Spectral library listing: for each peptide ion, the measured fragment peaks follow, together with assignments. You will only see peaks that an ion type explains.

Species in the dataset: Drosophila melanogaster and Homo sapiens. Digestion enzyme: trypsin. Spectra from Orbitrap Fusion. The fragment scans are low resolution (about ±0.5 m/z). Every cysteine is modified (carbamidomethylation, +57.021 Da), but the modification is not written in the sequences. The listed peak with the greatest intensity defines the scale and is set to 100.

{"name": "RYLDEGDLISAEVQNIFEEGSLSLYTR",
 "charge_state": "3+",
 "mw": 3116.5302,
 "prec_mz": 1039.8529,
 "mz": [120.0,136.1,175.1,439.1,538.0,639.0,681.8,795.2,839.4,849.1,852.3,896.3,909.2,962.3,1025.2,1075.3,1154.3],
 "rel_int": [30,39,41,52,28,73,36,24,26,35,25,100,33,54,45,29,36],
 "assignment": ["imm(F)","imm(Y)","y1+","y3+","b9++","y5+","b12++","b14++","y7+","b7+","b15++","y8+","b16++","b8+","y9+","b9+","y10+"]}
Probability: 99%

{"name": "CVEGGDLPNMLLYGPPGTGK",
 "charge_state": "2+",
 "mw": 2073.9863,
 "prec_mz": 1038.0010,
 "mz": [147.1,232.1,260.1,361.2,389.1,459.2,556.3,557.2,595.3,600.1,613.2,614.2,618.2,703.2,731.2,776.3,777.3,889.4,1002.4,1029.0,1344.6],
 "rel_int": [15,71,41,25,25,18,84,20,13,15,100,27,27,18,15,48,17,25,14,15,22],
 "assignment": ["y1+","a2+","b2+","a3+","b3+","y5+","y6+","y6+ isotope","y7-H2O+","b6-H2O+","y7+","y7+ isotope","b6+","a7+","b7+","y8+","y8+ isotope","y9+","y10+","precursor-H2O++","y13+"]}
Probability: 99%

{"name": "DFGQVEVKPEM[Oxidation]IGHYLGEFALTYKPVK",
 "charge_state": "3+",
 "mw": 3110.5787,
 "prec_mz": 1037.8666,
 "mz": [147.1,235.1,263.1,343.2,448.1,471.2,547.2,659.2,676.2,735.3,775.2,792.5,833.4,873.9,999.7,1066.5,1105.0,1132.5,1169.3,1189.4],
 "rel_int": [24,40,47,100,37,21,34,15,31,19,22,25,16,25,20,18,55,17,43,19],
 "assignment": ["y1+","a2+","b2+","y3+","b4+","y4+","b5+","b6-NH3+","b6+","y6+","b7+","b14++","y14++","b15++","y26+++","y9+","y19++","b20++","y20++","b21++"]}
Probability: 99%

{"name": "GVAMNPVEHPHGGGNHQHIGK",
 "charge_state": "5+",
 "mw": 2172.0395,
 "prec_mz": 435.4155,
 "mz": [129.1,147.1,157.0,204.2,228.0,317.2,454.2,502.9,571.3,619.9,688.2,752.9,802.4,1004.4],
 "rel_int": [100,6,18,16,6,10,9,7,12,20,9,6,6,8],
 "assignment": ["a2+ or y1-H2O+","y1+","b2+","y2+","b3+","y3+","y4+","y10++","y11++","y12++ or b18+++","y13++","y14++","y15++","y10+"]}
Probability: 99%